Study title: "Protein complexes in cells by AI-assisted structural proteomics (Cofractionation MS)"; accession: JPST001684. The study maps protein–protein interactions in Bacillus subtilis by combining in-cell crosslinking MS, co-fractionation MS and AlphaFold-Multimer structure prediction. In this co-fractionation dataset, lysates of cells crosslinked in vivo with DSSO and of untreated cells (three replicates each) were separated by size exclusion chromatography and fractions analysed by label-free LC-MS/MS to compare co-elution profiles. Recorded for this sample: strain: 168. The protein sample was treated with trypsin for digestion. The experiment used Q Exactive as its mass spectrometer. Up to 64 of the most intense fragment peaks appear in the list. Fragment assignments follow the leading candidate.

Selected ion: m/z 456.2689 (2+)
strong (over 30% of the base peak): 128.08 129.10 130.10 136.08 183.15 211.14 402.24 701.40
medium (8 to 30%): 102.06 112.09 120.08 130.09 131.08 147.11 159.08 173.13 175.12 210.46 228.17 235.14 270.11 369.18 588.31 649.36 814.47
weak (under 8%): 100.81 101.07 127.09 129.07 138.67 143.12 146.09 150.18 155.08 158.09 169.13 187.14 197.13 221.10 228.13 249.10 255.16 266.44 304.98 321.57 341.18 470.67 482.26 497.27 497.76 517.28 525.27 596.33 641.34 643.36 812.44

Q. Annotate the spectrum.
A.
* 175.12 = y1
* 402.24 = y4
* 517.28 = y5
* 588.31 = y6
* 701.40 = y7
* 814.47 = y8
* 211.14 = b2
* 158.09 = y1-NH3
* 183.15 = a2
* 228.13 = int. GGI
* 112.09 = immonium R-NH3

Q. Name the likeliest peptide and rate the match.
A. PIIADGGIR
Conf.: 99%